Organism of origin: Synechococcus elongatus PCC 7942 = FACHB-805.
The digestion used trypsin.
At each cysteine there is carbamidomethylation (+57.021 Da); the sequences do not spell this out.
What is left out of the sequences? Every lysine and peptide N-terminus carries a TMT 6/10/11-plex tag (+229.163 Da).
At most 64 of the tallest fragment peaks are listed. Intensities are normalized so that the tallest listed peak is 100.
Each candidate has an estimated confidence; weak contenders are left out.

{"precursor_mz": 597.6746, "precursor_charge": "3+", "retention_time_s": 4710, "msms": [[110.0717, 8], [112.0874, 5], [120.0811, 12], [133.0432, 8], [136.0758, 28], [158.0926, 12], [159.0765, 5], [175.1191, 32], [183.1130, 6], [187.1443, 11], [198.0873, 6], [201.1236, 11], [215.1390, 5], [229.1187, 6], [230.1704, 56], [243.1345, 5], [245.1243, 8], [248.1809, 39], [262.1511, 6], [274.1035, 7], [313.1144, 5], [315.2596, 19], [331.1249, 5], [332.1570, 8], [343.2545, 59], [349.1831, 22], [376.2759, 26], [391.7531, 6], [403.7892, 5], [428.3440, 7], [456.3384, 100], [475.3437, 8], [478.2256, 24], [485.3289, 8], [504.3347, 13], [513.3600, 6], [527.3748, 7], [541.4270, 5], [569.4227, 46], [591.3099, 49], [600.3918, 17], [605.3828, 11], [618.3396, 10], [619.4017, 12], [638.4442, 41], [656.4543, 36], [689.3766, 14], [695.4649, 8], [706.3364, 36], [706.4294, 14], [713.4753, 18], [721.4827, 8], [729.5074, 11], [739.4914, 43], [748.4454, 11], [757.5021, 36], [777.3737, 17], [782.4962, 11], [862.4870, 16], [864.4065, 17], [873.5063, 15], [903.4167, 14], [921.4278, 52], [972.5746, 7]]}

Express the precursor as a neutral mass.
The m/z less the proton mass (1.00728), all multiplied by 3, is 1790.002 Da.

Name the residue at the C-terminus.
R (arginine).

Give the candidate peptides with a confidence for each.
- LLLSTLGSADLESSR - 99%

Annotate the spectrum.
imm. R-NH3 at 112.0874, y1-NH3 at 158.0926, int SA at 159.0765, y1 at 175.1191, int LS-H2O at 183.1130, int TL-CO at 187.1443, int LS at 201.1236, int TL at 215.1390, int DL at 229.1187, intact tag at 230.1704, int LE at 243.1345, y2-NH3 at 245.1243, y2 at 262.1511, int SAD at 274.1035, a1 at 315.2596, int GSAD at 331.1249, y3-NH3 at 332.1570, b1 at 343.2545, y3 at 349.1831, a2 at 428.3440, b2 at 456.3384, y4 at 478.2256, a3 at 541.4270, b3 at 569.4227, y5 at 591.3099, b4-H2O at 638.4442, b4 at 656.4543, y6 at 706.3364, a5 at 729.5074, b5-H2O at 739.4914, b5 at 757.5021, y7 at 777.3737, y8 at 864.4065, y9-H2O at 903.4167, y9 at 921.4278